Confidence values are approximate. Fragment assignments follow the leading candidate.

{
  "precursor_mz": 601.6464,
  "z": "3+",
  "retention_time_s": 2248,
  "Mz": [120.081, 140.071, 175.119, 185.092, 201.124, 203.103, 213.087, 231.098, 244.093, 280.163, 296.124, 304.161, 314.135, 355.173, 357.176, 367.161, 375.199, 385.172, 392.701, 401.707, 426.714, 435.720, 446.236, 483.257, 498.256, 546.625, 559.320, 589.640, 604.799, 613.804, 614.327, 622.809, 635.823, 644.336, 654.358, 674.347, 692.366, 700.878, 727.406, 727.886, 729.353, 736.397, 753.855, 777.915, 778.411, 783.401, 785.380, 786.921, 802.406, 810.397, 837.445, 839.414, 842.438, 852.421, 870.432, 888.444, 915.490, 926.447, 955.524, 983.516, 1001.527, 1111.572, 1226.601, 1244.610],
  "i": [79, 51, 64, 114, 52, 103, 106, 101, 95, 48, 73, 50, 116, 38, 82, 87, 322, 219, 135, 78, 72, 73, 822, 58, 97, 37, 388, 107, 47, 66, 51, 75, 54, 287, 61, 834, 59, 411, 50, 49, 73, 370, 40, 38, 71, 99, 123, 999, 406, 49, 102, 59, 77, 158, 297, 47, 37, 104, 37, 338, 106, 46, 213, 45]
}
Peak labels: 175.119 = y1 | 304.161 = y2 | 375.199 = y3 | 446.236 = y4 | 559.320 = y5 | 280.163 = y5^2 | 674.347 = y6 | 802.406 = y7 | 401.707 = y7^2 | 915.490 = y8 | 644.336 = y11^2 | 700.878 = y12^2 | 736.397 = y13^2 | 786.921 = y14^2 | 837.445 = y15^2 | 231.098 = b2 | 888.444 = b8 | 1001.527 = b9 | 1244.610 = b11 | 622.809 = b11^2 | 785.380 = y7-NH3 | 635.823 = y11-NH3^2 | 692.366 = y12-NH3^2 | 727.886 = y13-NH3^2 | 777.915 = y14-H2O^2 | 778.411 = y14-NH3^2 | 213.087 = b2-H2O | 314.135 = b3-H2O | 385.172 = b4-H2O | 498.256 = b5-H2O | 654.358 = b6-H2O | 783.401 = b7-H2O | 870.432 = b8-H2O | 435.720 = b8-H2O^2 | 983.516 = b9-H2O | 1111.572 = b10-H2O | 1226.601 = b11-H2O | 613.804 = b11-H2O^2 | 203.103 = a2 | 201.124 = internal SL | 244.093 = internal QD | 357.176 = internal LQD
Assignment: ETTALRESLQDLAAER (confidence 99%)
Mods: none | Monoisotopic mass: 1801.9170 Da | Explained intensity: 83% | Cleavages seen: 13 of 15 | Neutral mass: 1801.917 Da | Residues the ladder does not order: R6-S8

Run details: Experimental condition: run type: standard. These are HCD spectra. Material: synthetic peptides.